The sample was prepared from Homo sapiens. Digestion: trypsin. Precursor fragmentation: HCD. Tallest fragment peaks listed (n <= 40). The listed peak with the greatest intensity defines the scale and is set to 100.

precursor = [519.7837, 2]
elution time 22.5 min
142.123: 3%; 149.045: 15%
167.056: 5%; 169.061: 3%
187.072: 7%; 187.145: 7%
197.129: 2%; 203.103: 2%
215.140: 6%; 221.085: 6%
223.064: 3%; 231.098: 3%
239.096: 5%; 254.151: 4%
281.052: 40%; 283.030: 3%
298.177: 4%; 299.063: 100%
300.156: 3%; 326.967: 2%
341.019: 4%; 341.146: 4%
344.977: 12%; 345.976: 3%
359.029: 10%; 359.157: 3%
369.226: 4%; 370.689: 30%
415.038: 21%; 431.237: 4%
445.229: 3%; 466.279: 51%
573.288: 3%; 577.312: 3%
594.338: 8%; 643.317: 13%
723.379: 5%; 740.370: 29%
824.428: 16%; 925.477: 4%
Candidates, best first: {"ITTEQPPPR": "confident"}
Calculated mass: 1037.5506 Da | Error: +2.2 ppm | Bonds covered: 6 of 8 | Protein's organism: Homo sapiens | Residues whose order the peaks leave open: P7-R9
Fragment ions:
142.123: 3% [n/a]; 149.045: 15% [n/a]
167.056: 5% [n/a]; 169.061: 3% [n/a]
187.072: 7% [n/a]; 187.145: 7% [a2]
197.129: 2% [b2-H2O]; 203.103: 2% [n/a]
215.140: 6% [b2]; 221.085: 6% [n/a]
223.064: 3% [n/a]; 231.098: 3% [n/a]
239.096: 5% [n/a]; 254.151: 4% [n/a]
281.052: 40% [n/a]; 283.030: 3% [n/a]
298.177: 4% [b3-H2O]; 299.063: 100% [n/a]
300.156: 3% [n/a]; 326.967: 2% [n/a]
341.019: 4% [n/a]; 341.146: 4% [TEQ-H2O internal]
344.977: 12% [n/a]; 345.976: 3% [n/a]
359.029: 10% [n/a]; 359.157: 3% [TEQ internal]
369.226: 4% [y3]; 370.689: 30% [n/a]
415.038: 21% [n/a]; 431.237: 4% [n/a]
445.229: 3% [b4]; 466.279: 51% [y4]
573.288: 3% [b5]; 577.312: 3% [y5-NH3]
594.338: 8% [y5]; 643.317: 13% [n/a]
723.379: 5% [y6]; 740.370: 29% [n/a]
824.428: 16% [y7]; 925.477: 4% [y8]